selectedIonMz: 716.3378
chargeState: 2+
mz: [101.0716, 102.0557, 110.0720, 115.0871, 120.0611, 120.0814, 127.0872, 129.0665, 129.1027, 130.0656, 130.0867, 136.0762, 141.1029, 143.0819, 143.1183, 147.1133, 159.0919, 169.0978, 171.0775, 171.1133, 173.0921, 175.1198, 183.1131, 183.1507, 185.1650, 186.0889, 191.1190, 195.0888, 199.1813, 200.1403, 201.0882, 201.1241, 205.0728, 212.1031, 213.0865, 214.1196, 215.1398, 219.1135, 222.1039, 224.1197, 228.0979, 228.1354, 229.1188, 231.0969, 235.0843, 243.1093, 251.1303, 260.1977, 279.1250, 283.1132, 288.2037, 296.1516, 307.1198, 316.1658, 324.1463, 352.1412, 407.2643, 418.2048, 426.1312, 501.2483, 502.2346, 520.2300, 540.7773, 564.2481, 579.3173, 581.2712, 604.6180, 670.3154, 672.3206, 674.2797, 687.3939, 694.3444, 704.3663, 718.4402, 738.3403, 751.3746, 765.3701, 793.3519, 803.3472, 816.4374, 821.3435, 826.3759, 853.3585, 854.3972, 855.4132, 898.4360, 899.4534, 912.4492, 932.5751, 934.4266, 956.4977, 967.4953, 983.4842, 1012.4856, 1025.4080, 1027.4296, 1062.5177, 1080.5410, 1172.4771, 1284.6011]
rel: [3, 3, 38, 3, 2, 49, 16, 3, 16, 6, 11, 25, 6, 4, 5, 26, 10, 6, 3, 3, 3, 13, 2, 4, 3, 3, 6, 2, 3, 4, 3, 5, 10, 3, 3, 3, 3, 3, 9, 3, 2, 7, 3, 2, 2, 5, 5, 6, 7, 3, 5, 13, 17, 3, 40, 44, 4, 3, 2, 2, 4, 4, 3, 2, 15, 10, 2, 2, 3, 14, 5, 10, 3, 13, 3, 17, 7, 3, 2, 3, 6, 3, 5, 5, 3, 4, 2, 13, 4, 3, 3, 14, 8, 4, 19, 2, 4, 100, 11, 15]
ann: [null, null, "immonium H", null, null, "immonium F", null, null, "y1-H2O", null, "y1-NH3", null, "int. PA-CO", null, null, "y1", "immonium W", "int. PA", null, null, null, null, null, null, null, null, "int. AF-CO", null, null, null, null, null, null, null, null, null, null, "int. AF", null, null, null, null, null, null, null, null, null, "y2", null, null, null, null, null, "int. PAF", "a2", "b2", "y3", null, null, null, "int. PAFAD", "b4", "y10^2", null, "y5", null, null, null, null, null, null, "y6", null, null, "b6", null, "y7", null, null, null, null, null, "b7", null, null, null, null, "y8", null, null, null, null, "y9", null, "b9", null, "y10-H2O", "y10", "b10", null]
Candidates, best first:
1. (+27.99)-WHPAFADGDFIK	probable
Mods: formylation on the N-terminus; Theoretical neutral mass: 1430.6619 Da; Explained intensity: 55%; Backbone bonds with an ion: 9 of 11; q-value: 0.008

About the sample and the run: The sample originates from Enterobacter cloacae. The enzyme used for digestion was trypsin. Instrument used: Q Exactive Plus. Where isotope peaks gave a fragment's charge, it was converted to its singly charged m/z.